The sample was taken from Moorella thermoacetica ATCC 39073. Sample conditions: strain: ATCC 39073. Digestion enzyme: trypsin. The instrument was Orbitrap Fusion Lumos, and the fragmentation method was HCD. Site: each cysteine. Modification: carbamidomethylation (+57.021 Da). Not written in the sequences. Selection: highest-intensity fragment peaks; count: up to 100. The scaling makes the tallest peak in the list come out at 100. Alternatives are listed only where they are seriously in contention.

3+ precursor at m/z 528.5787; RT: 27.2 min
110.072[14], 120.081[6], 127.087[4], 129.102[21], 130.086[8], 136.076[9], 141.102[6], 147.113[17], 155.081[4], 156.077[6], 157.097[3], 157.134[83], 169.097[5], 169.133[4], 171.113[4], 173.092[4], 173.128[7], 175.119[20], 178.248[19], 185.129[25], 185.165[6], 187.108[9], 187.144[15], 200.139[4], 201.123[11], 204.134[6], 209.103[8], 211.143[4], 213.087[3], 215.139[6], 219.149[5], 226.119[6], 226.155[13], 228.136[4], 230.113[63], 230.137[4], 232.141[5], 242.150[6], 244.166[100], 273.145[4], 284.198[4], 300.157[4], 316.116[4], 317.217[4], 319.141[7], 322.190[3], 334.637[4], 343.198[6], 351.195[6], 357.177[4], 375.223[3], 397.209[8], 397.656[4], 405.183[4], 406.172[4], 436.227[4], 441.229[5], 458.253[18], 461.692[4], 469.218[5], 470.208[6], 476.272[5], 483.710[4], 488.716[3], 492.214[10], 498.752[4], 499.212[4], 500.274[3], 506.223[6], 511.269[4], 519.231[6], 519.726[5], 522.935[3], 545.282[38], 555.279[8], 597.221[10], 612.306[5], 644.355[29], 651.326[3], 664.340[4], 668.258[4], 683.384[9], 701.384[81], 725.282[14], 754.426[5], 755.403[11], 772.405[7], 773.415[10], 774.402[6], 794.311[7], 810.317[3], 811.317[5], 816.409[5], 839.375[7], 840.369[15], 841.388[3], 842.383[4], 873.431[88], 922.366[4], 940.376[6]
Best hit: AHGESDAGSQVSPWR, high
Molecular formula: C66H98N22O24; Calculated mass: 1582.7124 Da; Precursor error: +1.2 ppm; Bond coverage: 9 of 14; Residues whose order the peaks leave open: A1-H2, G3-D6, P13-W14
Peak annotations: immonium H 110.072, y1 175.119, b2 209.103, y4++ 273.145, b7++ 334.637, b9-H2O++ 397.656, y3-NH3 441.229, y3 458.253, b10-H2O++ 461.692, y4 545.282, b6 597.221, y5 644.355, b7 668.258, b8 725.282, y6 772.405, b9-H2O 794.311, b10-H2O 922.366, b10 940.376
Probable second peptide in the scan: AIGDPQTLDK (2+, m/z 529.28): y1 147.113, b2 185.129, b3 242.150, b4 357.177, y3 375.223, y4 476.272, y6 701.384, y7 816.409, y8 873.431